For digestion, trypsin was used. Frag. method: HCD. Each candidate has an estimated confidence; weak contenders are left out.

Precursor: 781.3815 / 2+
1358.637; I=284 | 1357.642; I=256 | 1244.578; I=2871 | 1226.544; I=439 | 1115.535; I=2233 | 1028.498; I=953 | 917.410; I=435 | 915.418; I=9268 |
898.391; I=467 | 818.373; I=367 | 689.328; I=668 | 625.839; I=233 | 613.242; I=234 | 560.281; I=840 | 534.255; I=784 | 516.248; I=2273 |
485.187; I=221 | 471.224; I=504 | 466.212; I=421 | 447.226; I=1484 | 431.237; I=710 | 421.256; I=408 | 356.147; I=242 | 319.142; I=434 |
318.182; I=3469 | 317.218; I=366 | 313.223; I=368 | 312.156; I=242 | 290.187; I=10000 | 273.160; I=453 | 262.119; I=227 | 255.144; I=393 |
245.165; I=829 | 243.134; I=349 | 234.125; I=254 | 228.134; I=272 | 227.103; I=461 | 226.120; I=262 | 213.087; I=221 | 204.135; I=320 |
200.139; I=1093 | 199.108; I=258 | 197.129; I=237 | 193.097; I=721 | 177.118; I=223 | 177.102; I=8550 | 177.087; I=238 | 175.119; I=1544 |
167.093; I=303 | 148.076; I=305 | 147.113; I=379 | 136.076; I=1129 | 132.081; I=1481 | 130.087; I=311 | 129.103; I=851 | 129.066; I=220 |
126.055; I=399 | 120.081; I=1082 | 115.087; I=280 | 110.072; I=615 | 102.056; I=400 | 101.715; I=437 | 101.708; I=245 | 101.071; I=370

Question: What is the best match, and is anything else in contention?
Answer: (+57.02)-FLESLPEEEQQR - 85%

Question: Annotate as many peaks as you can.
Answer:
a2: 290.19
y7: 915.42
a1: 177.10
b2: 318.18
y10: 1244.58
b4-18: 516.25
y9: 1115.54
y1: 175.12
b3: 447.23
Imm-F: 120.08
y8: 1028.50
y4: 560.28
b4: 534.26
y3: 431.24
y5: 689.33
y7-17: 898.39
int. PE: 227.10
Imm-E: 102.06
Imm-Q: 101.07
y6: 818.37
int. LE: 243.13
y11 M+1: 1358.64
int. PE-28: 199.11
y11: 1357.64
int. PEE: 356.15
int. PEEE: 485.19

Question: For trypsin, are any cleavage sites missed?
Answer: Missed cleavages: none.

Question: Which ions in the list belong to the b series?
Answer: b2, b3 and b4.